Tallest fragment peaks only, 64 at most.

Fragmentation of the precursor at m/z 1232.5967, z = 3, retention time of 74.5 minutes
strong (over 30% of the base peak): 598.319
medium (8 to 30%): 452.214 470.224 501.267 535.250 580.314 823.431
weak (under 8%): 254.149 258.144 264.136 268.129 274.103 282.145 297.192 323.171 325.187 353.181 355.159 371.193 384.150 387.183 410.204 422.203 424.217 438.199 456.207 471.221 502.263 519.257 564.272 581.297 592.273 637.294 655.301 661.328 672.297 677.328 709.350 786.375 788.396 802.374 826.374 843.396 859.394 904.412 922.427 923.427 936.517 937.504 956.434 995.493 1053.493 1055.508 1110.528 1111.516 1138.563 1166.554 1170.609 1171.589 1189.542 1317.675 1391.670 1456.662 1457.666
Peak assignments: y(4)+ (501.267); y(5)+ +P (598.319); y(7)+ +PQ (823.431); y(8)+ +L (936.517); y(10)+ +SF (1170.609); y(11)+ +F (1317.675); b(3)+ +TGD (274.103); b(8)+ (655.301); b(11)+ +PP[+15.9949]G (922.427); b(14)+ +PP[+15.9949]G (1189.542); b(17)+ +PP[+15.9949]G (1456.662); y(2)-H2O+ (258.144); y(3)-NH3+ (387.183); y(5)-H2O+ (580.314); y(5)-NH3+ (581.297); y(6)-NH3+ (709.350); b(5)-H2O+ (384.150); b(8)-H2O+ (637.294); b(11)-H2O+ (904.412); int GPV (254.149); int PPS-H2O (264.136); int GPP[+15.9949] (268.129); int PPS (282.145); int PQP (323.171); int AGPV (325.187); int PPSA (353.181); int PQE (355.159); int PPSAG (410.204); int P[+15.9949]GPPG (422.203); int P[+15.9949]GPP[+15.9949]G (438.199); int PPQE (452.214); int PP[+15.9949]GPPG (519.257); int PP[+15.9949]GPP[+15.9949]G (535.250); int PQPPQE (677.328); b(17)+ isotope (1457.666)
Match: TGDAGPVGPP[+15.9949]GPP[+15.9949]GPP[+15.9949]GPPGPPSAGFDFSFLPQPPQEK
Assignment confidence: very low, 25%
Competing matches: TGDAGPVGPP[+15.9949]GPP[+15.9949]GPPGPP[+15.9949]GPPSAGFDFSFLPQPPQEK [very low, 5%]
Neutral mass: 3694.768 Da

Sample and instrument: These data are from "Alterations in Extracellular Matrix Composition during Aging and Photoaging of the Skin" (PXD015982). Source species: Homo sapiens. Recorded for this sample: material: skin, forearm (sun-exposed); extract: insoluble ECM fraction (CNBr digest). The proteins were cleaved with trypsin. Instrument for these spectra: LTQ Orbitrap Velos.